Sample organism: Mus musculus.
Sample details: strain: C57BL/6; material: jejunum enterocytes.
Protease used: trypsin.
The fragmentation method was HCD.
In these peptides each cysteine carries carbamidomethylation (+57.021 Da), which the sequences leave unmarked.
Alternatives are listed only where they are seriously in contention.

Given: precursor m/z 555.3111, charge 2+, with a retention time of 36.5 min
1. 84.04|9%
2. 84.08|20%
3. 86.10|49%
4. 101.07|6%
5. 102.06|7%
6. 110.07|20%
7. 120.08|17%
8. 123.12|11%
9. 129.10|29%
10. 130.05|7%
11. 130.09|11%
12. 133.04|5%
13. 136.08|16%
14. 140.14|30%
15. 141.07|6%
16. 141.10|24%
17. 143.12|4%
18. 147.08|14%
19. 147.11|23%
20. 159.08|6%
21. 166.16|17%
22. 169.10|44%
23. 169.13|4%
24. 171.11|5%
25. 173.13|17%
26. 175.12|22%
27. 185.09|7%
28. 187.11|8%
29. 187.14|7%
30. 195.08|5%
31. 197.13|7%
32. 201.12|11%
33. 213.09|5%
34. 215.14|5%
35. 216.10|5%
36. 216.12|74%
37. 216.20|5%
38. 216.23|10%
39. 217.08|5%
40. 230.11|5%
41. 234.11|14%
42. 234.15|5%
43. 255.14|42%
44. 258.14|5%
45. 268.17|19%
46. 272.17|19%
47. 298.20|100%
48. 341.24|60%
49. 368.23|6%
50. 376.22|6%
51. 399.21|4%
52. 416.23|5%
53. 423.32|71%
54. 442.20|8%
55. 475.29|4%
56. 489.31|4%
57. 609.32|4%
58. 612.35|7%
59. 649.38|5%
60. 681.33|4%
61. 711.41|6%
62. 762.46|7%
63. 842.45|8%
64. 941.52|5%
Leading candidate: (+26.02)-AAVMVHQLSK (confidence 0.80)
Annotated peaks: imm Q-NH3 at 84.04; imm K-NH3 at 84.08; imm L/I at 86.10; imm Q at 101.07; imm H at 110.07; y1-H2O at 129.10; y1-NH3 at 130.09; a2 at 141.10; y1 at 147.11; b2 at 169.10; y2 at 234.15; b3 at 268.17; b4 at 399.21; y4 at 475.29; y5 at 612.35; y6 at 711.41; y7 at 842.45; y8 at 941.52